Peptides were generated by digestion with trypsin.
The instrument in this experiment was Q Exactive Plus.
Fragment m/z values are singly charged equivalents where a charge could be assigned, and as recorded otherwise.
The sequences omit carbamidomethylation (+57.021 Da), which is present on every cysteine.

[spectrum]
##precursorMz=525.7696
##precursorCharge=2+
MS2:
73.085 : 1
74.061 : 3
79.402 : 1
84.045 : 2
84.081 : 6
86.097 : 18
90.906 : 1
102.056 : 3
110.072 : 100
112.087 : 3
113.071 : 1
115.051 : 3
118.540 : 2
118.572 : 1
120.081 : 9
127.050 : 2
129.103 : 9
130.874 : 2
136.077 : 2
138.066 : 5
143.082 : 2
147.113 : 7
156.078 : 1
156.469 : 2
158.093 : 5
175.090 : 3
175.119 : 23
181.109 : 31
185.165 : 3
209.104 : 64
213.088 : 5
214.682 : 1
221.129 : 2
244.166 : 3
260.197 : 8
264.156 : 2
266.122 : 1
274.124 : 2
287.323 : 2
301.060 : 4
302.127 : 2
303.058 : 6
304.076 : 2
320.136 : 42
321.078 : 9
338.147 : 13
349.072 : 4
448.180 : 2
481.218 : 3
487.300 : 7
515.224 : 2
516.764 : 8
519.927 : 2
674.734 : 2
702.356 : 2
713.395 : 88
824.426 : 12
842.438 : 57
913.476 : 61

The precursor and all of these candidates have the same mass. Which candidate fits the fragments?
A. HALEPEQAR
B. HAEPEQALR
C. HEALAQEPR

Choice B (HAEPEQALR).

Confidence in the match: very strong, 99%
Peak assignments:
* 84.045 = E-H2O immonium
* 86.097 = L/I immonium
* 102.056 = E immonium
* 110.072 = H immonium
* 112.087 = R-NH3 immonium
* 158.093 = y1-NH3
* 175.119 = y1
* 181.109 = a2
* 209.104 = b2
* 320.136 = b3-H2O
* 338.147 = b3
* 487.300 = y4
* 516.764 = precursor-H2O^2
* 713.395 = y6
* 824.426 = y7-H2O
* 842.438 = y7
* 913.476 = y8